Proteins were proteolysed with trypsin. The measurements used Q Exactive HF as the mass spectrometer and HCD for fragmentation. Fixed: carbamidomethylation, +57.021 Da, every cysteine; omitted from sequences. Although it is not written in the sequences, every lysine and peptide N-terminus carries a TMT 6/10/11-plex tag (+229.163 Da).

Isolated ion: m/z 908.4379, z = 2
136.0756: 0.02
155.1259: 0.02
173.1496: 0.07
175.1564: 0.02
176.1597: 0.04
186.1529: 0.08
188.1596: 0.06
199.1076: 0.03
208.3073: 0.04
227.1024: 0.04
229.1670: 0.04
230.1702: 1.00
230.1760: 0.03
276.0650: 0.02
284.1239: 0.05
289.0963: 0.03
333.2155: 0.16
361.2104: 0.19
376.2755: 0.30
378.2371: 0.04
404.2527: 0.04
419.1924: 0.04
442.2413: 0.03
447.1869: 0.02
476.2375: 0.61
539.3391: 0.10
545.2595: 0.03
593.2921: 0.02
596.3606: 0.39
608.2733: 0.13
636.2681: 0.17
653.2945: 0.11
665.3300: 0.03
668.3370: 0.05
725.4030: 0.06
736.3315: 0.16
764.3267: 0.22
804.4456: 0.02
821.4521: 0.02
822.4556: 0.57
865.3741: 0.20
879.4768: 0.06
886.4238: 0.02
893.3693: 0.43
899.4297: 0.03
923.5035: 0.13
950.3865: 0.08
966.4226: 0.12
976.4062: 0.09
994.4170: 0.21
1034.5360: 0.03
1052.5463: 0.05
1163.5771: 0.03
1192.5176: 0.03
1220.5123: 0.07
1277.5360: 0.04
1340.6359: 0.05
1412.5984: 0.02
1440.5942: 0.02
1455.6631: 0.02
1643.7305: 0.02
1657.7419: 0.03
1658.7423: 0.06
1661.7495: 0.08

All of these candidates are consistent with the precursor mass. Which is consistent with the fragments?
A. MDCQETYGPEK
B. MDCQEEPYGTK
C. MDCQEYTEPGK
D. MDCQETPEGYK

MDCQETPEGYK, choice D. For the b and y ions, the match counts are 13 for A, 11 for B, 11 for C and 18 for D.

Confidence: very strong
What each peak is:
* 230.17 = intact tag
* 476.24 = b2
* 822.46 = y5
* 893.37 = b5
* 596.36 = y3
* 376.28 = y1
* 764.33 = b4
* 994.42 = b6
* 865.37 = a5
* 361.21 = b1
* 636.27 = b3
* 333.22 = a1
* 736.33 = a4
* 608.27 = a3
* 923.50 = y6
* 966.42 = a6
* 539.34 = y2
* 976.41 = b6-18
* 1220.51 = b8
* 725.40 = y4
* 284.12 = PEG internal
* 1052.55 = y7
* 1340.64 = y9
* 227.10 = PE internal
* 1277.54 = b9
* 1192.52 = a8
* 1034.54 = y7-18
* 289.10 = CQ internal
* 899.43 = precursor-18^2+
* 199.11 = TP internal
* 1163.58 = y8-17
* 276.07 = DC internal
* 1455.66 = y10
* 447.19 = PEGY internal
* 1440.59 = b10
* 136.08 = Y immonium
* 1412.60 = a10
* 804.45 = y5-18